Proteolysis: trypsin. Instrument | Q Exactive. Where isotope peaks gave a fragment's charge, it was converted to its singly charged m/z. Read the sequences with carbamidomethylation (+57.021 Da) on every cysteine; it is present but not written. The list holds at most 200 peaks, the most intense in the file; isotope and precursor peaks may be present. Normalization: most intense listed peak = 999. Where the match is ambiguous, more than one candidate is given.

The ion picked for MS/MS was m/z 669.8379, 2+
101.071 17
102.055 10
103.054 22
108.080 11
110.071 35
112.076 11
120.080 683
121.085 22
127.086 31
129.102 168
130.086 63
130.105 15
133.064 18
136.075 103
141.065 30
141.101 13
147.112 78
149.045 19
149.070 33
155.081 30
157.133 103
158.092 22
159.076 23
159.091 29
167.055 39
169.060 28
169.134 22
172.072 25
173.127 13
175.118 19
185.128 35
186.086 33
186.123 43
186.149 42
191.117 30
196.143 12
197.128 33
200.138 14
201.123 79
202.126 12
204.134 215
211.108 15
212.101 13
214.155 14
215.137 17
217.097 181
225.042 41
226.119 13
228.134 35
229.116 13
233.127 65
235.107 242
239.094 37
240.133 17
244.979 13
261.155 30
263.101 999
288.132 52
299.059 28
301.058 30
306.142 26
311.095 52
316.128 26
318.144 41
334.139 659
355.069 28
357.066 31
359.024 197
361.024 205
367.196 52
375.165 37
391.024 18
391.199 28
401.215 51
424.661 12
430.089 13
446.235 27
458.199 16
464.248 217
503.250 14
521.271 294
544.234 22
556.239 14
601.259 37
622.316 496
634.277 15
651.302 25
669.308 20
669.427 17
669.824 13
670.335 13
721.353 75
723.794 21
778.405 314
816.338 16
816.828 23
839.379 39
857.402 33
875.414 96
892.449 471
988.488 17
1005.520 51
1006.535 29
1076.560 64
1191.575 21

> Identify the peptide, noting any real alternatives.
1. FDALNGVTGPYGK (99%)

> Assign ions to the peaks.
120.080: immonium F, 121.085: immonium F iso1, 127.086: int(GP-CO), 129.102: y1-H2O+, 130.086: y1-NH3+, 130.105: y1-H2O+ iso1, 136.075: immonium Y, 141.065: int(TG-H2O), 147.112: y1+, 155.081: int(GP), 157.133: int(AL-CO), 159.076: int(TG), 172.072: int(NG), 173.127: int(VT-CO), 185.128: int(AL), 186.123: y2-H2O+, 200.138: int(LN-CO), 201.123: int(VT), 202.126: int(VT) iso1, 204.134: y2+, 228.134: int(LN), 235.107: a2+, 263.101: b2+, 306.142: a3+, 316.128: b3-H2O+, 318.144: int(GPY), 334.139: b3+, 367.196: y3+, 375.165: int(GPYG), 446.235: y4-H2O+, 464.248: y4+, 521.271: y5+, 544.234: b5-NH3+, 601.259: b6-NH3+, 622.316: y6+, 778.405: y8+, 875.414: b9+, 892.449: y9+, 1076.560: y11+

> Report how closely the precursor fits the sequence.
Calculated m/z: 669.8381; error: -0.2 ppm.

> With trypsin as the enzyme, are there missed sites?
No, none.